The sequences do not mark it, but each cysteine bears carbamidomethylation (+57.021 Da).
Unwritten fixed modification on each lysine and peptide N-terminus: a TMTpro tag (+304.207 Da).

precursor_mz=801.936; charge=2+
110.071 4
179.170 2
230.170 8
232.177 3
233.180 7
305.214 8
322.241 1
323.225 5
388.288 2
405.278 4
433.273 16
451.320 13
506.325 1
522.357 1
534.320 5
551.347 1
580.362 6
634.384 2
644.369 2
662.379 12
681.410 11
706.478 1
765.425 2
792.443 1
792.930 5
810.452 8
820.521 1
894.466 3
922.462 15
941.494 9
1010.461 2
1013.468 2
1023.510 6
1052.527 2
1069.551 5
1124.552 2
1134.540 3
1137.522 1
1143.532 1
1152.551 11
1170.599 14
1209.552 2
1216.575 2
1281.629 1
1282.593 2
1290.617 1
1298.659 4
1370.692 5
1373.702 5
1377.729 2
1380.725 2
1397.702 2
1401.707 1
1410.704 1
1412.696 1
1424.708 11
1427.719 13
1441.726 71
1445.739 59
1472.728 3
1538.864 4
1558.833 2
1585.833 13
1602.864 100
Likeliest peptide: QTQMETEK (99%)
Mods: only the fixed ones | Molecular formula: C55[13C]14H117N13[15N]4O23S | Intensity explained: 51% | Bonds covered: 7 of 7 | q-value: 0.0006 | Neutral mass: 1601.857 Da | Residues the ladder does not order: none
Annotated peaks:
  1602.86 precursor+
  433.27 b1+
  922.46 b5+
  1170.60 y7+
  451.32 y1+
  662.38 b3+
  681.41 y3+
  1152.55 b7+
  941.49 y5+
  810.45 y4+
  305.21 cleaved tag
  1023.51 b6+
  580.36 y2+
  534.32 b2+
  1069.55 y6+
  792.93 precursor-H2O++
  405.28 a1+
  1134.54 b7-H2O+
  894.47 a5+
  634.38 a3+
  644.37 b3-H2O+
  1124.55 a7+
  1052.53 y6-NH3+
  792.44 y4-H2O+
  506.33 a2+

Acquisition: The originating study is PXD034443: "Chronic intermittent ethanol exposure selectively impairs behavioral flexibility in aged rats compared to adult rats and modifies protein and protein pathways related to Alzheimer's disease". Taxon: Rattus norvegicus. Sample details: material: hippocampus; time: aged (70 weeks old at start); tmt mix: ethanol gavage and water gavage rats; fraction: 19. Digestion enzyme: trypsin. Instrument for these spectra: Q Exactive HF.